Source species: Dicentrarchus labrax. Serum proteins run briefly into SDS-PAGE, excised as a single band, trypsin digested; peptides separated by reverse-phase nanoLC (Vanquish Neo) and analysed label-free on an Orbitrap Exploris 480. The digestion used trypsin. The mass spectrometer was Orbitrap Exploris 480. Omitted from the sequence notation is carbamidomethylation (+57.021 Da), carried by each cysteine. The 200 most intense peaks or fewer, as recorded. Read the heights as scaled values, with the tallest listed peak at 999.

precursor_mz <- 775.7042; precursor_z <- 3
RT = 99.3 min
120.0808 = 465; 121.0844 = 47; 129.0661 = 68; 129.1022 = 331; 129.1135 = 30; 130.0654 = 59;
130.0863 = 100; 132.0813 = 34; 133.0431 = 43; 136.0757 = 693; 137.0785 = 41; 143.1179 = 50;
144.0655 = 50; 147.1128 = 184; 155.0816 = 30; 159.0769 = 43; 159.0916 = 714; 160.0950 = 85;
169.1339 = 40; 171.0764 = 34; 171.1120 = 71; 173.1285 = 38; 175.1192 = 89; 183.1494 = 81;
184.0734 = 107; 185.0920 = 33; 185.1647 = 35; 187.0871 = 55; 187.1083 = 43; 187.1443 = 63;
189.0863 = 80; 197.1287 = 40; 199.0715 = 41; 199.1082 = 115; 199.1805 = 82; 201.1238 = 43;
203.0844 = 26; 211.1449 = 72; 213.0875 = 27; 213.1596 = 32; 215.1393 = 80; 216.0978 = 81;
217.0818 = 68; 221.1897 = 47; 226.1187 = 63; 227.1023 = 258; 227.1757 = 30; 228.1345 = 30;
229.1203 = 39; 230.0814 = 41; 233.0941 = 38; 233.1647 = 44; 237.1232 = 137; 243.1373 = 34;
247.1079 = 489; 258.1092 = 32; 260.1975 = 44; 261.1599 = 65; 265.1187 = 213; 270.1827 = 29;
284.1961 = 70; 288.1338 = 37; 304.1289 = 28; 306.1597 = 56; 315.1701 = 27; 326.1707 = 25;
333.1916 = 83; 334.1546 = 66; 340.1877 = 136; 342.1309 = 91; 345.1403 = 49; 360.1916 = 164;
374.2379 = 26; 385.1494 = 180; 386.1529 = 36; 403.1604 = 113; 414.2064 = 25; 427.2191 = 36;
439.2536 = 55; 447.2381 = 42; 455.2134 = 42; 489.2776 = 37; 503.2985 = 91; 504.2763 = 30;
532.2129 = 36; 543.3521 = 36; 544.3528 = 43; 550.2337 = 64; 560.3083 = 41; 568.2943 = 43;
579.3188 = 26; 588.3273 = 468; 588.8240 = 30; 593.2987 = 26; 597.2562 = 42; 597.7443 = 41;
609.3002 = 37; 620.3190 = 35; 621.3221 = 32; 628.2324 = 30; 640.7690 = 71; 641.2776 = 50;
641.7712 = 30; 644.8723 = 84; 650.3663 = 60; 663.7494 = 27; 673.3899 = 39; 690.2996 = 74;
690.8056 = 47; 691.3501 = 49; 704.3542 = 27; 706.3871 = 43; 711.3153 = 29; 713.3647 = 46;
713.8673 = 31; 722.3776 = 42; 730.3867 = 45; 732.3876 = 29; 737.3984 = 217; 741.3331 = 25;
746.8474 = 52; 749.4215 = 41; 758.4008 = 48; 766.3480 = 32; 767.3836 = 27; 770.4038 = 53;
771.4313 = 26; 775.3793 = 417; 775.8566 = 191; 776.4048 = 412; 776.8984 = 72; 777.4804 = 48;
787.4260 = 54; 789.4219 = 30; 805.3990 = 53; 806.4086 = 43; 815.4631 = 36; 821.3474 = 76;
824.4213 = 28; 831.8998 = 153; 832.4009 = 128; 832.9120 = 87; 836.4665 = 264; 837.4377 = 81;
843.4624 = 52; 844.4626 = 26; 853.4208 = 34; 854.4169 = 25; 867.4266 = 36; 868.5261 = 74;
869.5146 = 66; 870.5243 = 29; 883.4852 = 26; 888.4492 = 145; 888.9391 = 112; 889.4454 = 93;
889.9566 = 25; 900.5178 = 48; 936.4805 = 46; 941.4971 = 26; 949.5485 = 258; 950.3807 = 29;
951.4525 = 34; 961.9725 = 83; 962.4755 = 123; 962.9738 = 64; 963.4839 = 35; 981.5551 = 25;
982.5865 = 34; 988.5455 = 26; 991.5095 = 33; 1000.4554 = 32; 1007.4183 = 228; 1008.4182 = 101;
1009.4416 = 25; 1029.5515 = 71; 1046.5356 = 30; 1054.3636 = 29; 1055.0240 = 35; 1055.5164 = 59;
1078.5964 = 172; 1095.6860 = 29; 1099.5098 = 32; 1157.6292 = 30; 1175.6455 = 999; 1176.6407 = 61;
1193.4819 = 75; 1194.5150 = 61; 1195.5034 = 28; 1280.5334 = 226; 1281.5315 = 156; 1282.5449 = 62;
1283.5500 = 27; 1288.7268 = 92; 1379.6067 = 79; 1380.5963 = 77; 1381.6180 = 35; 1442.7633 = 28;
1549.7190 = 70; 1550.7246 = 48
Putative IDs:
* DTWFLIGLVSWGEGCGREDK (confidence 99%)
Modifications: only the fixed ones
Chemical formula: C104H153N27O32S
Calculated monoisotopic mass: 2324.0896 Da
Error: +0.5 ppm
Bond coverage: 12 of 19
Annotated peaks: 147.11 y(1), 821.35 y(7), 1007.42 y(9), 1193.48 y(10), 597.26 y(10)++, 1280.53 y(11), 640.77 y(11)++, 1379.61 y(12), 690.30 y(12)++, 746.85 y(13)++, 1549.72 y(14), 831.90 y(15)++, 888.45 y(16)++, 961.97 y(17)++, 1055.02 y(18)++, 217.08 b(2), 403.16 b(3), 550.23 b(4), 129.10 y(1)-H2O, 130.09 y(1)-NH3, 187.09 y(3)-H2O++, 766.35 y(14)-H2O++, 199.07 b(2)-H2O, 385.15 b(3)-H2O, 532.21 b(4)-H2O, 189.09 a(2), 270.18 GLV internal, 284.20 LIG internal, 447.24 WFL internal, 120.08 imm F, 129.11 imm R, 133.04 imm C(cam), 159.09 imm W, 121.08 imm F 13C, 160.10 imm W 13C, 386.15 b(3)-H2O 13C, 690.81 y(12)++ 13C, 832.40 y(15)++ 13C, 962.48 y(17)++ 13C, 962.97 y(17)++ 13C2, 963.48 y(17)++ 13C3, 1008.42 y(9) 13C, 1055.52 y(18)++ 13C, 1281.53 y(11) 13C, 1282.54 y(11) 13C2, 1283.55 y(11) 13C3, 1550.72 y(14) 13C